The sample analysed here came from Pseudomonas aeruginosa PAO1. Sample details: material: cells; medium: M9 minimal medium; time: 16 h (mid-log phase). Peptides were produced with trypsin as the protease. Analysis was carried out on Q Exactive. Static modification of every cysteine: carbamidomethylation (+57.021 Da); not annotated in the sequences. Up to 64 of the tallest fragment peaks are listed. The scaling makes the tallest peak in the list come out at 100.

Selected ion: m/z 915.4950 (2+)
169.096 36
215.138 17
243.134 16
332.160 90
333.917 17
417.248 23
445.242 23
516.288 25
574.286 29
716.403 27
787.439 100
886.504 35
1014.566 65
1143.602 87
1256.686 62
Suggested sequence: LEPAYIEQVATVGNAVR
Confidence in the match: very strong
PTMs: none; Elemental formula: C81H132N22O26; Precursor mass error: +3.9 ppm; Explained intensity: 94%; Bond coverage: 8 of 16; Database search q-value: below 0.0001; Source protein: Nudix hydrolase domain-containing protein (PA4916, Q9HUP7); Position in protein: 69-85; Taxon: Pseudomonas aeruginosa; Order not fixed by the main ion series: L1-E2, P3-Y5, T11-V12, G13-R17
Annotation: y(5) (516.288) | y(7) (716.403) | y(8) (787.439) | y(9) (886.504) | y(10) (1014.566) | y(11) (1143.602) | y(12) (1256.686) | b(2) (243.134) | b(5) (574.286) | a(2) (215.138) | internal-PA (169.096) | internal-PAY (332.160) | internal-PAYI (445.242)